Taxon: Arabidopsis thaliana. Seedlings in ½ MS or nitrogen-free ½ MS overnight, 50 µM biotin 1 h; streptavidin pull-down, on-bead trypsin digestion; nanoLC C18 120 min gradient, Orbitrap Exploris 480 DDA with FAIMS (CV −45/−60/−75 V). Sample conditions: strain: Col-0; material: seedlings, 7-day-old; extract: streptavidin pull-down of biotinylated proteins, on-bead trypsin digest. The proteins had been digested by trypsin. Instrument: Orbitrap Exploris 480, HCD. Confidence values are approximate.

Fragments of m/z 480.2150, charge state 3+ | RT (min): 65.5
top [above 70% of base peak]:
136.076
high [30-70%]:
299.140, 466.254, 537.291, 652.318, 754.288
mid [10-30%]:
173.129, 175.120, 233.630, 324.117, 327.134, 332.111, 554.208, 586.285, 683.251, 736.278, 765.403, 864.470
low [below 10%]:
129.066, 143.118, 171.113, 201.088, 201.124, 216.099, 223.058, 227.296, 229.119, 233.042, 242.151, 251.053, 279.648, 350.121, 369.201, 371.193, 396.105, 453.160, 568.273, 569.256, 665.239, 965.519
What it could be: {"AGLENTVAETEC[Methylthio]R": "very high"}
PTMs: methylthio (MMTS) blocking on C12; Matched intensity: 31%; Cleavages seen: 10 of 12; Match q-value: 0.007; Neutral mass: 1437.623 Da; Residues whose order the peaks leave open: A1-G2, N5-T6
Interpreted peaks:
129.066	b2
175.120	y1
242.151	b3
324.117	y2
371.193	b4
453.160	y3
554.208	y4
568.273	b6-H2O
569.256	b6-NH3
586.285	b6
665.239	y5-H2O
683.251	y5
736.278	y6-H2O
754.288	y6